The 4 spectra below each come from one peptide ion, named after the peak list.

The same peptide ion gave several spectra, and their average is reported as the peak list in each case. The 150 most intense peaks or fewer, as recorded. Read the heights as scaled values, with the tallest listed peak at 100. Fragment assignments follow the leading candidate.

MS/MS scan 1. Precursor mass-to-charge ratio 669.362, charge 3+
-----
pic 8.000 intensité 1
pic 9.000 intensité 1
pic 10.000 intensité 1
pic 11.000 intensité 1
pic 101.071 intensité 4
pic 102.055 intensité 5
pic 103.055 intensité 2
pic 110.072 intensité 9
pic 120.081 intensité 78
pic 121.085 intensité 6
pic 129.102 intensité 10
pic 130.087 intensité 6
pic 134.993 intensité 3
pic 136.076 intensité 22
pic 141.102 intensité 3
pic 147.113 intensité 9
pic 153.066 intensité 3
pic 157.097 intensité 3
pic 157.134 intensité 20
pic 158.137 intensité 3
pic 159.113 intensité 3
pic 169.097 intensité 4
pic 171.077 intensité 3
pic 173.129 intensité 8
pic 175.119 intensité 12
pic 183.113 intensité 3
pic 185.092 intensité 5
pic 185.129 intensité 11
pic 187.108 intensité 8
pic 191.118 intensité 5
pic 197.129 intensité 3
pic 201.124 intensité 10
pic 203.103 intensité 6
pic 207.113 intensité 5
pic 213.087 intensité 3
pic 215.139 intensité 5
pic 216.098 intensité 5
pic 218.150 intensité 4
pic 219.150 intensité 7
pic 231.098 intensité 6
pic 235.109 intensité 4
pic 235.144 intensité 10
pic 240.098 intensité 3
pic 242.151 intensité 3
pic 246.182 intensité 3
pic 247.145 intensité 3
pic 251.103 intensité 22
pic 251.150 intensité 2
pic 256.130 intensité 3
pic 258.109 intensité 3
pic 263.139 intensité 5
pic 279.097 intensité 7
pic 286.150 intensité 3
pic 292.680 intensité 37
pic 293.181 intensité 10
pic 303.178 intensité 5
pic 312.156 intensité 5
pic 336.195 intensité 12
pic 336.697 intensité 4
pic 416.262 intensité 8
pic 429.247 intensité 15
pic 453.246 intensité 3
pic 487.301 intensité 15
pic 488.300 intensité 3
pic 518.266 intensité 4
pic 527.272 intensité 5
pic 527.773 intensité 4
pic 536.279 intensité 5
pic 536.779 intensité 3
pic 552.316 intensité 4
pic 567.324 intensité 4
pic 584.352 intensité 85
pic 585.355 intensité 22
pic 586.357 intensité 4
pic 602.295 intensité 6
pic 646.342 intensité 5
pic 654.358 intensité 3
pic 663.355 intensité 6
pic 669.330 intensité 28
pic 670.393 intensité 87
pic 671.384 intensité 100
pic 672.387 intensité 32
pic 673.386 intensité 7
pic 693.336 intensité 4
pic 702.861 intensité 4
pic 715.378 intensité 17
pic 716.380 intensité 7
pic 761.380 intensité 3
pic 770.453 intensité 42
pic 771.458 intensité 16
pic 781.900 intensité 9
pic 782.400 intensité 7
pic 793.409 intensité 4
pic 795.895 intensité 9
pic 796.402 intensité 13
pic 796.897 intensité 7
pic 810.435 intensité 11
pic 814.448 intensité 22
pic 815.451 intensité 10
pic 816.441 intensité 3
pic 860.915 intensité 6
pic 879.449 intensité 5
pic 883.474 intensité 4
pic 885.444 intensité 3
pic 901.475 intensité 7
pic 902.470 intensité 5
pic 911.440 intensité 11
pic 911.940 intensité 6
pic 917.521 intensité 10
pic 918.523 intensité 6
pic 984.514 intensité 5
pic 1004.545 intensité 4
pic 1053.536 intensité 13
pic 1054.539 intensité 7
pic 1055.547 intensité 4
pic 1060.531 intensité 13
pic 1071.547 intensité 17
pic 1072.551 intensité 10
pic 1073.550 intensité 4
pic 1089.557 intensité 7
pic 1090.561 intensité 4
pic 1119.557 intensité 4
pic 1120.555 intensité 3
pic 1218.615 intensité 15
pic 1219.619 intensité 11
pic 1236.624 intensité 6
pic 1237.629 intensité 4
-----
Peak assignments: {"101.071": "imm. Q", "110.072": "imm. H", "120.081": "imm. F", "121.085": "imm. F iso1", "136.076": "imm. Y", "141.102": "PA-CO internal", "157.097": "SP-CO internal", "157.134": "AI-CO internal", "158.137": "AI-CO internal iso1", "159.113": "VS-CO internal", "169.097": "PA internal", "175.119": "y1+", "185.092": "SP internal", "185.129": "AI internal", "187.108": "VS internal", "203.103": "TT internal", "207.113": "SF-CO internal", "219.150": "FV-CO internal", "235.109": "SF internal", "235.144": "a2+", "242.151": "IQ internal", "247.145": "FV internal", "251.150": "HL internal", "256.130": "SPA internal", "263.139": "b2+", "286.150": "y2-NH3+", "292.680": "y5++", "293.181": "y5++ iso1", "303.178": "y2+", "336.195": "y6++", "336.697": "y6++ iso1", "416.262": "y3+", "453.246": "TTHL internal", "487.301": "y4+", "488.300": "y4+ iso1", "536.279": "b10-H2O++", "536.779": "b10-H2O++ iso1", "567.324": "y5-NH3+", "584.352": "y5+", "585.355": "y5+ iso1", "586.357": "y5+ iso2", "602.295": "b5+", "654.358": "y6-NH3+", "663.355": "parent-H2O+++", "671.384": "y6+", "672.387": "y6+ iso1", "673.386": "y6+ iso2", "702.861": "b13-H2O++", "715.378": "b6+", "716.380": "b6+ iso1", "770.453": "y7+", "771.458": "y7+ iso1", "814.448": "b7+", "815.451": "b7+ iso1", "816.441": "b7+ iso2", "883.474": "b8-H2O+", "901.475": "b8+", "902.470": "b8+ iso1", "917.521": "y8+", "918.523": "y8+ iso1", "984.514": "b9-H2O+", "1004.545": "y9+", "1071.547": "b10-H2O+", "1072.551": "b10-H2O+ iso1", "1073.550": "b10-H2O+ iso2", "1089.557": "b10+", "1090.561": "b10+ iso1", "1218.615": "b11-H2O+", "1219.619": "b11-H2O+ iso1", "1236.624": "b11+", "1237.629": "b11+ iso1"}
Assignment: VYTTHLVSTSFVSPAIQR
Estimated confidence: 0.99
Other contenders: none
Residues whose order the peaks leave open: V1-Y2, T3-H5

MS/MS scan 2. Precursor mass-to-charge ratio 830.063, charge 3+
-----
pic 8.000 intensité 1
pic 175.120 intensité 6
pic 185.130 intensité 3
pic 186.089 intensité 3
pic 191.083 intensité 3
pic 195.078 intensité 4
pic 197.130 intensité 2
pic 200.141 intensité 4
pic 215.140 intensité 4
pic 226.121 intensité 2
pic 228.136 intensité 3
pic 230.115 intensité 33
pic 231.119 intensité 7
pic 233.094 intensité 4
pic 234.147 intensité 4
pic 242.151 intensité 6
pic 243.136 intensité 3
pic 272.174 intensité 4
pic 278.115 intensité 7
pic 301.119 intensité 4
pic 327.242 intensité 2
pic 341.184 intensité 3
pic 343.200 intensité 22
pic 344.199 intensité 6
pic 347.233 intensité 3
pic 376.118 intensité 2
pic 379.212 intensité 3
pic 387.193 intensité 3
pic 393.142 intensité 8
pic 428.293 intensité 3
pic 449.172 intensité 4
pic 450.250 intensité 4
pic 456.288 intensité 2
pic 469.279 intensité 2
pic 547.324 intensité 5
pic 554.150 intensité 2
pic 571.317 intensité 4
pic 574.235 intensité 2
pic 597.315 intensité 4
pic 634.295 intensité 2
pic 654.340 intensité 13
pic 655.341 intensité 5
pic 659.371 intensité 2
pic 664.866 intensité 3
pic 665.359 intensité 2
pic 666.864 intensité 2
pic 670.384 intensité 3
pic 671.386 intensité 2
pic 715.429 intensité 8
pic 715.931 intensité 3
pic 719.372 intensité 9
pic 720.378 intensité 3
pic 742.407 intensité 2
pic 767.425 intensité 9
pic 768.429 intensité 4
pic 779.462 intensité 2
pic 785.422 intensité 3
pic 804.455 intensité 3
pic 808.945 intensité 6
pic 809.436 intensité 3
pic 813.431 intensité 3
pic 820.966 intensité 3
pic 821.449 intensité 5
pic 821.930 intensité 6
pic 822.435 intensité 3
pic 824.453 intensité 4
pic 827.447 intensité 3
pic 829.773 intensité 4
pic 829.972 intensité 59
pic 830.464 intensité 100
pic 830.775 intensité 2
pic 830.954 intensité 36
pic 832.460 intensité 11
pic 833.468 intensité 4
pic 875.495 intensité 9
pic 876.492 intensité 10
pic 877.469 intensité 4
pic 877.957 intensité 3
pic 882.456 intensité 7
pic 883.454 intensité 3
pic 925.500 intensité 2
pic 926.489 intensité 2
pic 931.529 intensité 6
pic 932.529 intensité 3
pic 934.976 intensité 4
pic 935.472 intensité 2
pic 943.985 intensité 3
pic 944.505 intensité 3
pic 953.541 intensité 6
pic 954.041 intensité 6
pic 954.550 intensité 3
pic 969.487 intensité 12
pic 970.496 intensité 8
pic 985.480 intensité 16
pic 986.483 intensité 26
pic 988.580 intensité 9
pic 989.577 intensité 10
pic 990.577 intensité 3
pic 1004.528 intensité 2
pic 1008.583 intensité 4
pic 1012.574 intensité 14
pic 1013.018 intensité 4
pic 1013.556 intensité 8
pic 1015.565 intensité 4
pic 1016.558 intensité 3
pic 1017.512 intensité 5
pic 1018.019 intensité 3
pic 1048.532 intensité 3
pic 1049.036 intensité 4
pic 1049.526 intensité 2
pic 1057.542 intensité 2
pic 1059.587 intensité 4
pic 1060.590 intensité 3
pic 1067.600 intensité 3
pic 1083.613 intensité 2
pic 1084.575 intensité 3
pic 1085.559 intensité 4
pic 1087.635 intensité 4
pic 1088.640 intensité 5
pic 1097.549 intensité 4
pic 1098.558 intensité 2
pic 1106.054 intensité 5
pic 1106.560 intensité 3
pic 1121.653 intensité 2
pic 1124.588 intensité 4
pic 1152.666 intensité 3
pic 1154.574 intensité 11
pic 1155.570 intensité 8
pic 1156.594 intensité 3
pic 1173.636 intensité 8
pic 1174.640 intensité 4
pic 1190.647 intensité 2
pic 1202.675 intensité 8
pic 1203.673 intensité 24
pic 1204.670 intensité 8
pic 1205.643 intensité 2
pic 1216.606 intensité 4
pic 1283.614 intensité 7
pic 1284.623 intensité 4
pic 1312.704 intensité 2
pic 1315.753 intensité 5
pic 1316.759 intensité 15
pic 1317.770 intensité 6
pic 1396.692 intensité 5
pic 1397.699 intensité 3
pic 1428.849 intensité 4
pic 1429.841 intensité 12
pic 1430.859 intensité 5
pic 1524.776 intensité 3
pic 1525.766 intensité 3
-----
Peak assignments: {"175.120": "y1+", "228.136": "AGV internal", "278.115": "b2+", "301.119": "NDA internal", "376.118": "b3-NH3+", "379.212": "y3+", "393.142": "b3+", "450.250": "y4+", "597.315": "y5+", "654.340": "y6+", "655.341": "y6+ iso1", "767.425": "y7+", "768.429": "y7+ iso1", "877.469": "y16++", "877.957": "y16++ iso1", "882.456": "y8+", "883.454": "y8+ iso1", "934.976": "y17++", "935.472": "y17++ iso1", "969.487": "y9+", "970.496": "y9+ iso1", "1013.018": "y19++", "1048.532": "y20++", "1049.036": "y20++ iso1", "1049.526": "y20++ iso2", "1097.549": "y10+", "1098.558": "y10+ iso1", "1106.054": "y21++", "1106.560": "y21++ iso1", "1154.574": "y11+", "1155.570": "y11+ iso1", "1283.614": "y12+", "1284.623": "y12+ iso1", "1396.692": "y13+", "1397.699": "y13+ iso1", "1524.776": "y14+", "1525.766": "y14+ iso1"}
Assignment: YNDAGVDTKQLEGQSDLGFAGFR
Estimated confidence: 0.99
Other contenders: none
Residues whose order the peaks leave open: Y1-N2, G5-V6, T8-K9, G21-F22

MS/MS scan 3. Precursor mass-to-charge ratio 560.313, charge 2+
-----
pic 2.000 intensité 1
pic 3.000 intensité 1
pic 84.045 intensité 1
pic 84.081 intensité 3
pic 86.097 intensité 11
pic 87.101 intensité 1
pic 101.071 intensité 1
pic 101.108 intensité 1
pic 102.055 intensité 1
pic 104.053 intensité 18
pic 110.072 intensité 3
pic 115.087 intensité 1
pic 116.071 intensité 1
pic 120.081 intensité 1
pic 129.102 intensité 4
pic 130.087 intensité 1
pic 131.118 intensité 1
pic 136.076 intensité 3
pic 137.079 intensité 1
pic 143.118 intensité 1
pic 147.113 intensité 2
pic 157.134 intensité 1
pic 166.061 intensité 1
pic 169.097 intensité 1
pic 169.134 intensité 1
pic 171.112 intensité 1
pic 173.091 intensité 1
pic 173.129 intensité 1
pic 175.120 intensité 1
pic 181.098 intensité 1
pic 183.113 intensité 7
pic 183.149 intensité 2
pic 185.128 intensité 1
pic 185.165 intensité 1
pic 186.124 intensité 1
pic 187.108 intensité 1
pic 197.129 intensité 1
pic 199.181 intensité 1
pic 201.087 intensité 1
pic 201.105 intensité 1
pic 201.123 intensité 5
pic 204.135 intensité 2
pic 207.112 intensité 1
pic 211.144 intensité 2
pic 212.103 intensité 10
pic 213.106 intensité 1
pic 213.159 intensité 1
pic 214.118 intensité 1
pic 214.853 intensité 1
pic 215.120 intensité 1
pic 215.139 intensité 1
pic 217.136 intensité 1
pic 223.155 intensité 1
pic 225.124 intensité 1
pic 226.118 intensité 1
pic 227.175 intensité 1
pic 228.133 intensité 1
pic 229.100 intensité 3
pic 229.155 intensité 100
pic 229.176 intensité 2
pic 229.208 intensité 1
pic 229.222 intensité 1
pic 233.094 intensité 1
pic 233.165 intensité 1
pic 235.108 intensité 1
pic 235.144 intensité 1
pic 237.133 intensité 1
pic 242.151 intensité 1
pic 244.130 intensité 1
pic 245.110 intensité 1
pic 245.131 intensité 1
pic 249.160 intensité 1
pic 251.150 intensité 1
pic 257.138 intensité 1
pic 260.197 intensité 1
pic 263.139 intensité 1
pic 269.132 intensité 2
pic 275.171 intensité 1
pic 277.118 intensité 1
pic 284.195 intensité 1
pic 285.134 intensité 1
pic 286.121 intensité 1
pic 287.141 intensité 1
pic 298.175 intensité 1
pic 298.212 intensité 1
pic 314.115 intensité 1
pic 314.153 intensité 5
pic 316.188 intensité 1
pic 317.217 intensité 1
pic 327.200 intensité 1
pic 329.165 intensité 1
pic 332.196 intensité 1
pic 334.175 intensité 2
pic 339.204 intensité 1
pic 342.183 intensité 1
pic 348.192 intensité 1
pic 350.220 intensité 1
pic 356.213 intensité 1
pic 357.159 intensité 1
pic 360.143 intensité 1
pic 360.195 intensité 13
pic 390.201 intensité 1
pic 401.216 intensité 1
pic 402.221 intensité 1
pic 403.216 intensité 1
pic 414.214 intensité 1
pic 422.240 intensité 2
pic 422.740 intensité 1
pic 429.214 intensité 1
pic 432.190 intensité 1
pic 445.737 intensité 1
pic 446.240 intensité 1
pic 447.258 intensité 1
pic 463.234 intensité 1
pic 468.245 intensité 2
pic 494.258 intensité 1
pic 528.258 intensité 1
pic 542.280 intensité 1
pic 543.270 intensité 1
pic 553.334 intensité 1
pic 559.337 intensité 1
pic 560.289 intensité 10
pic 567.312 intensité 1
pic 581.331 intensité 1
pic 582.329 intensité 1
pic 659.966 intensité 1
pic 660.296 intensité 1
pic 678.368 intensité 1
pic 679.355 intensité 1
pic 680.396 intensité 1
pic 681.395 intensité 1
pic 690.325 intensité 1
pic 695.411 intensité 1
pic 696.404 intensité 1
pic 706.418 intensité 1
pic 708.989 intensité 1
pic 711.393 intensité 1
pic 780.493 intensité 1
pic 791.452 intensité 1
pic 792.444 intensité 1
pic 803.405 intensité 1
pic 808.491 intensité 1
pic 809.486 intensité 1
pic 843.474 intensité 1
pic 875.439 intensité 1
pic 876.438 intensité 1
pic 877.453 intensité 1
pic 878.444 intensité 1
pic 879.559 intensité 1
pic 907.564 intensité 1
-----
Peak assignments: {"84.045": "imm. E-H2O", "84.081": "imm. K-NH3", "86.097": "imm. L/I", "87.101": "imm. L/I iso1", "101.108": "imm. K", "102.055": "imm. E", "110.072": "imm. H", "120.081": "imm. F", "129.102": "y1-H2O+", "130.087": "y1-NH3+", "136.076": "imm. Y", "137.079": "imm. Y iso1", "147.113": "y1+", "186.124": "y2-H2O+", "187.108": "y2-NH3+", "204.135": "y2+", "249.160": "a2+", "317.217": "y3+", "402.221": "b6++", "414.214": "b3+", "422.240": "y7++", "422.740": "y7++ iso1", "543.270": "b4-H2O+", "690.325": "b5+", "706.418": "y6+", "803.405": "b6+", "843.474": "y7+"}
Assignment: YIHFEIIGK
Estimated confidence: 0.90
Other contenders: none
Residues whose order the peaks leave open: Y1-I2, F4-E5

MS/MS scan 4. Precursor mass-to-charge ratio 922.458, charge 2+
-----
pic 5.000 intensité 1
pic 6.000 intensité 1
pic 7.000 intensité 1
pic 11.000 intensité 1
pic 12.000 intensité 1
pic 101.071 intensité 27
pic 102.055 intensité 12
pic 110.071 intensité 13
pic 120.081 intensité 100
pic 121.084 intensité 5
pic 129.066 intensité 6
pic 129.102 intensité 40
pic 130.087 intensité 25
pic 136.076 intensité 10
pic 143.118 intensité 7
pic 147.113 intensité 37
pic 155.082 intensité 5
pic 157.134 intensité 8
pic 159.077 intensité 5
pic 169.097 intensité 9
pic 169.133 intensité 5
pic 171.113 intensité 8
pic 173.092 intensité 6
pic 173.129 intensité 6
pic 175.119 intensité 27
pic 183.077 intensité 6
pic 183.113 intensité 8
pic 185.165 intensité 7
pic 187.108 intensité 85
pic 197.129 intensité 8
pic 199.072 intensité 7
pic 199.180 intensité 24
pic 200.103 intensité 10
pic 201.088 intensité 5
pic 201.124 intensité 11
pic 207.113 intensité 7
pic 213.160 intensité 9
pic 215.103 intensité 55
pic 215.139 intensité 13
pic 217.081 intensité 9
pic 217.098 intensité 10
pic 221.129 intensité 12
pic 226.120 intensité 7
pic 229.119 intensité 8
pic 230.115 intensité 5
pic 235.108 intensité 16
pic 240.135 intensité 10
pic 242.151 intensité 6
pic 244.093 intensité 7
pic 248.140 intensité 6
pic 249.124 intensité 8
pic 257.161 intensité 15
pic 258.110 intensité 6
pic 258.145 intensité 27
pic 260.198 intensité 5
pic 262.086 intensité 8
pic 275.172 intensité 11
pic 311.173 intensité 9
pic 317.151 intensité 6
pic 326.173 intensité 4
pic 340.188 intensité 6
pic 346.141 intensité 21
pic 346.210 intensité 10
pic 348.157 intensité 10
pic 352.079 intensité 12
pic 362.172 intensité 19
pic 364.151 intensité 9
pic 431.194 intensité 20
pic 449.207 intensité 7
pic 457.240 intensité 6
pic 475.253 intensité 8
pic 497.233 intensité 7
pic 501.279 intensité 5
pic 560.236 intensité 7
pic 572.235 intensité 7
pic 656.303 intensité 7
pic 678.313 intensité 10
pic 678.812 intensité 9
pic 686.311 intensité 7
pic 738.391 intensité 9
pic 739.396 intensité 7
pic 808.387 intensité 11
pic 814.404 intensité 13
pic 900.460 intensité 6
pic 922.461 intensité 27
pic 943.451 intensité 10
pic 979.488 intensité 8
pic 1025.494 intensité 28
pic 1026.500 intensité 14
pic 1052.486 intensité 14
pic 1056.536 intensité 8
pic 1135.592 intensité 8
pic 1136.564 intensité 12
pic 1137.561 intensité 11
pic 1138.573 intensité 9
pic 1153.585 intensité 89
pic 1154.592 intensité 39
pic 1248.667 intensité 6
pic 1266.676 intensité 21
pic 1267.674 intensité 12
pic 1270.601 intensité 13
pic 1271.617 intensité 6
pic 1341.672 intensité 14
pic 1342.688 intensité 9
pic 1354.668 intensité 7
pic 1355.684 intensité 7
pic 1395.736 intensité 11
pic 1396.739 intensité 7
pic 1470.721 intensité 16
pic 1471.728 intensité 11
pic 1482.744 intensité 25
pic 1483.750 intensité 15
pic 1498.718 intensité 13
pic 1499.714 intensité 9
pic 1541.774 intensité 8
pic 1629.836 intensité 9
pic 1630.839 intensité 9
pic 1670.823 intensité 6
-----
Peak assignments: {"101.071": "imm. Q", "102.055": "imm. E", "120.081": "imm. F", "121.084": "imm. F iso1", "129.102": "y1-H2O+", "130.087": "y1-NH3+", "143.118": "AV-CO internal", "147.113": "y1+", "171.113": "AV internal", "173.092": "EA-CO internal", "183.077": "EA-H2O internal", "187.108": "a2+", "199.072": "SE-H2O internal", "200.103": "AQ internal", "201.088": "EA internal", "201.124": "VE-CO internal", "207.113": "FS-CO internal", "215.103": "b2+", "217.081": "SE internal", "217.098": "FS-H2O internal", "229.119": "VE internal", "235.108": "FS internal", "257.161": "y2-H2O+", "258.145": "y2-NH3+", "275.172": "y2+", "340.188": "ELP internal", "346.141": "FSE-H2O internal", "346.210": "y3+", "362.172": "b3+", "364.151": "FSE internal", "431.194": "b4-H2O+", "449.207": "b4+", "457.240": "y4-H2O+", "475.253": "y4+", "560.236": "b5-H2O+", "922.461": "parent++", "943.451": "y8+", "1052.486": "b9+", "1056.536": "y9+", "1135.592": "y10-H2O+", "1136.564": "y10-NH3+", "1137.561": "y10-NH3+ iso1", "1138.573": "y10-NH3+ iso2", "1153.585": "y10+", "1154.592": "y10+ iso1", "1248.667": "y11-H2O+", "1266.676": "y11+", "1267.674": "y11+ iso1", "1270.601": "b11+", "1271.617": "b11+ iso1", "1470.721": "a13+", "1471.728": "a13+ iso1", "1482.744": "y13+", "1483.750": "y13+ iso1", "1498.718": "b13+", "1499.714": "b13+ iso1", "1629.836": "y14+", "1630.839": "y14+ iso1"}
Assignment: DVFSELPLEFAVEAQK plus a sodium ion in place of a proton (+21.982 Da), site not determined
Estimated confidence: 0.99
Other contenders: none

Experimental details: This sample is of Escherichia coli origin. The data were collected using HCD fragmentation.